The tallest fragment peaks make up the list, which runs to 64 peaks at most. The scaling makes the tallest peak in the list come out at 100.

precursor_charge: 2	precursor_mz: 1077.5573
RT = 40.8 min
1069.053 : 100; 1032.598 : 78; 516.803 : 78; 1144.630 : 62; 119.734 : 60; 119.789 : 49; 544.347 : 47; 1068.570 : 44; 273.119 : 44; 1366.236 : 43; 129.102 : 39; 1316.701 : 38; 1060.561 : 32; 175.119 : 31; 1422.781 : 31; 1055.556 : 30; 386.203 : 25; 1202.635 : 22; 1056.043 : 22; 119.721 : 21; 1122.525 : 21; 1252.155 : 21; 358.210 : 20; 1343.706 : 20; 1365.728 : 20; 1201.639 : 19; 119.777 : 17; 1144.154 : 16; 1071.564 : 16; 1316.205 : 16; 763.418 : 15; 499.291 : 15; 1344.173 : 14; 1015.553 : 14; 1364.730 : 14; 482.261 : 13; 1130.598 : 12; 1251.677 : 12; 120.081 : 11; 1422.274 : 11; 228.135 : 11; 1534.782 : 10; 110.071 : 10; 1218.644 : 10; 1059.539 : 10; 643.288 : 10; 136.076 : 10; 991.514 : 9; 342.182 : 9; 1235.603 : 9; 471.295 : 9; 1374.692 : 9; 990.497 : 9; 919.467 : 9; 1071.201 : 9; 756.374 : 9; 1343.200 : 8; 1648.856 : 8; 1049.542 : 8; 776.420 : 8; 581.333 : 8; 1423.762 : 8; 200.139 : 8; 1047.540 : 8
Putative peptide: LNNFNGLYADLRGTTLCLR, probability 90%
PTMs: none
Calculated monoisotopic mass: 2153.1052 Da
Error: -2.4 ppm
Share of listed intensity explained: 40%
Protein: D-3-phosphoglycerate dehydrogenase (Amuc_0705, B2UQ07)
Organism: Akkermansia muciniphila
Measured neutral mass: 2153.100 Da
Stretches of unproven order: L1-N2, F4-N5, G6-Y8, A9-D10, G13-L18
Peak assignments:
1069.053 : 100 parent-NH3^2; 1032.598 : 78 y9; 516.803 : 78 y9^2; 1144.630 : 62 ?; 119.734 : 60 ?; 119.789 : 49 ?; 544.347 : 47 ?; 1068.570 : 44 parent-H2O^2; 273.119 : 44 ?; 1366.236 : 43 ?; 129.102 : 39 ?; 1316.701 : 38 ?; 1060.561 : 32 ?; 175.119 : 31 y1; 1422.781 : 31 ?; 1055.556 : 30 ?; 386.203 : 25 ?; 1202.635 : 22 y11-NH3+i; 1056.043 : 22 ?; 119.721 : 21 ?; 1122.525 : 21 b10; 1252.155 : 21 ?; 358.210 : 20 ?; 1343.706 : 20 ?; 1365.728 : 20 ?; 1201.639 : 19 y11-NH3; 119.777 : 17 ?; 1144.154 : 16 ?; 1071.564 : 16 ?; 1316.205 : 16 ?; 763.418 : 15 y7; 499.291 : 15 ?; 1344.173 : 14 ?; 1015.553 : 14 y9-NH3; 1364.730 : 14 ?; 482.261 : 13 ?; 1130.598 : 12 y10-NH3; 1251.677 : 12 ?; 120.081 : 11 imm(F); 1422.274 : 11 ?; 228.135 : 11 b2; 1534.782 : 10 y14-NH3; 110.071 : 10 ?; 1218.644 : 10 y11; 1059.539 : 10 ?; 643.288 : 10 b6-NH3; 136.076 : 10 imm(Y); 991.514 : 9 ?; 342.182 : 9 b3; 1235.603 : 9 b11; 471.295 : 9 ?; 1374.692 : 9 b12-NH3; 990.497 : 9 b18^2; 919.467 : 9 ?; 1071.201 : 9 ?; 756.374 : 9 b7-NH3; 1343.200 : 8 ?; 1648.856 : 8 y15-NH3; 1049.542 : 8 ?; 776.420 : 8 y14^2; 581.333 : 8 ?; 1423.762 : 8 ?; 200.139 : 8 a2; 1047.540 : 8 ?
Probably mixed in: TGNILVEVDPKYFRPAEVEQLLGDPTKAK, 3+, precursor 1076.58. Ions: b3 273.119, b4 386.203, b5 499.291, y5 544.347

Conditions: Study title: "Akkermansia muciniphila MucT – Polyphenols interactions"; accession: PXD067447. The material is from Akkermansia muciniphila ATCC BAA-835. Sample details: strain: MucT (ATCC BAA-835); material: cells; medium: basal medium; treatment: vehicle control; time: 12 h. Digestion enzyme: trypsin. Acquired on Orbitrap Exploris 480 with HCD.